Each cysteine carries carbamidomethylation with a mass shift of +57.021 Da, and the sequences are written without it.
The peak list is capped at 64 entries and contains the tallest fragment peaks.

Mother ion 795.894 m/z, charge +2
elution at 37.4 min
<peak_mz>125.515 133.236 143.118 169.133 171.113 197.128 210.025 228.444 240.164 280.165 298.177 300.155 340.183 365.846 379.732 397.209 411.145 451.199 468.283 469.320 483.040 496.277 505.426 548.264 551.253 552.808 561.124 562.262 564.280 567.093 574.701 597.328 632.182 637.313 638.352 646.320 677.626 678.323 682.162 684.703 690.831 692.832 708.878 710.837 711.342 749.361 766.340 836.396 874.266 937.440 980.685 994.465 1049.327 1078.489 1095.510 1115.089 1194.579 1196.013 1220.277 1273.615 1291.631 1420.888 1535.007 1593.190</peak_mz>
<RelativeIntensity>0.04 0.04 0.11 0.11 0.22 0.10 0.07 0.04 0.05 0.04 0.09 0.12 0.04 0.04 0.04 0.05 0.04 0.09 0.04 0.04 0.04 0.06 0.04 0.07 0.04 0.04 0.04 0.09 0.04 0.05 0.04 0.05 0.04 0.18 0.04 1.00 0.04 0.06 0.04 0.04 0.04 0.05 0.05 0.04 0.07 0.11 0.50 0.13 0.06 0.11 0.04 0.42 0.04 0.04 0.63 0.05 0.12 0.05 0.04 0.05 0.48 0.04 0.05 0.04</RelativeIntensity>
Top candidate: VAEPVTGTSANLSGCK
Conf.: confident, 99%
Modified residues: only the fixed ones
Monoisotopic mass: 1589.7719 Da
Matched intensity: 69%
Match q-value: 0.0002
Protein match: L-threonylcarbamoyladenylate synthase (cbdbA816, A0A916NUX6)
Species: Dehalococcoides mccartyi
Neutral mass: 1589.773 Da
Residues the ladder does not order: V1-A2, S13-K16
Interpreted peaks: 143.118 a2+, 169.133 int(PV-CO), 171.113 b2+, 197.128 int(PV), 280.165 int(PVT-H2O), 298.177 int(PVT), 300.155 b3+, 397.209 b4+, 451.199 y4+, 468.283 a5+, 496.277 b5+, 548.264 y11++, 564.280 y5+, 597.328 b6+, 637.313 y13-H2O++, 646.320 y13++, 678.323 y6+, 710.837 y14++, 711.342 y14++ isotope, 749.361 y7+, 836.396 y8+, 937.440 y9+, 994.465 y10+, 1078.489 y11-NH3+, 1095.510 y11+, 1194.579 y12+, 1273.615 y13-H2O+, 1291.631 y13+

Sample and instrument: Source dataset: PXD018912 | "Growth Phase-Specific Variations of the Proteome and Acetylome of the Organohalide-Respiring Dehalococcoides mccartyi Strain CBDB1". The sample was sourced from Dehalococcoides mccartyi CBDB1. Experimental condition: strain: CBDB1; material: cells; medium: carbonate-buffered synthetic medium with acetate, hydrogen and 1,2,3-trichlorobenzene. The protease used was trypsin.